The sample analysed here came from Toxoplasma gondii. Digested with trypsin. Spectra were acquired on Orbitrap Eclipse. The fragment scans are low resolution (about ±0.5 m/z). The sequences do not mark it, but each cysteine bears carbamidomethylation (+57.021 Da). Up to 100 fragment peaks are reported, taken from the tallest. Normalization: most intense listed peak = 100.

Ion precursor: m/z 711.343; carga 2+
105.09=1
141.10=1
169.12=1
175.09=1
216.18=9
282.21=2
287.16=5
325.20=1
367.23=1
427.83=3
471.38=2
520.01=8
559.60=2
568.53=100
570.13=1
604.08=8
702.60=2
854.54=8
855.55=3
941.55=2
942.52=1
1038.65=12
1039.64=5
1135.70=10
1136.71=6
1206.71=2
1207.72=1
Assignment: SQAPPSPSSHAAER (99%)
PTMs: none
Chemical formula: C58H92N20O22
Theoretical neutral mass: 1420.6695 Da
Bond coverage: 5 of 13
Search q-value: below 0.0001
Source protein: Transmembrane protein (TGRH88_060170, A0A7J6JUG6)
Residues: 153-166
Neutral mass: 1420.671 Da
Peak labels: b2 (216.18), b4-NH3 (367.23), y8²⁺ (427.83), y10²⁺ (520.01), y11-H2O²⁺ (559.60), y11²⁺ or b6 (568.53), y12²⁺ (604.08), y8 (854.54), y8 13C (855.55), y9 (941.55), y9 13C (942.52), y10 (1038.65), y10 13C (1039.64), y11 (1135.70), y11 13C (1136.71), y12 (1206.71), y12 13C (1207.72)